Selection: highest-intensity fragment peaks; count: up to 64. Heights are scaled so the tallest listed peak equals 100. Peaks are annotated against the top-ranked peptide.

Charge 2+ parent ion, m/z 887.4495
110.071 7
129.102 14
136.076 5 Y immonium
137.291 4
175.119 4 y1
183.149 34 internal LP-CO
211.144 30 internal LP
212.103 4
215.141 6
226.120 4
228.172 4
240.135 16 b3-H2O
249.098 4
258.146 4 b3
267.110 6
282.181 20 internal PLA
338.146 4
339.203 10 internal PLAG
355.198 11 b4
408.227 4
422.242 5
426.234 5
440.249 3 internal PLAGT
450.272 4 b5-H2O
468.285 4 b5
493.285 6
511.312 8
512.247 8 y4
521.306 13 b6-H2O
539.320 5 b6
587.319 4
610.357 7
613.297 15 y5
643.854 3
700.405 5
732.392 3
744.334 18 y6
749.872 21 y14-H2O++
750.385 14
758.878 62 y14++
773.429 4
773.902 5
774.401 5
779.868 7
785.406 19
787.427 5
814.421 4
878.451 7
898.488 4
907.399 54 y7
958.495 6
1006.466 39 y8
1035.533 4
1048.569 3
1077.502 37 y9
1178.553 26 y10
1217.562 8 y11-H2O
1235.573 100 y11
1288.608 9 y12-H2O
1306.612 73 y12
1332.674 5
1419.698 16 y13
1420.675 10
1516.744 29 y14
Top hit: GSLPLAGTAVYMTSYSR, probability 99%
Modified residues: none; Monoisotopic mass: 1772.8767 Da; Precursor mass error: +4.4 ppm; Backbone bonds with an ion: 12 of 16; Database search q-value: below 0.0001; Species: Cellulophaga lytica; Neutral mass: 1772.884 Da

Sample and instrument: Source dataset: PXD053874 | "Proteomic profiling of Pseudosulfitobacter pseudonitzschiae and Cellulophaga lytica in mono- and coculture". Organisms in this study: Cellulophaga lytica and Pseudosulfitobacter pseudonitzschiae. Conditions of this sample: material: cells from agar colonies; medium: RMAR agar (1.2% agar). Proteolysis was carried out with trypsin. Precursors were fragmented using HCD; instrument: Orbitrap Exploris 480.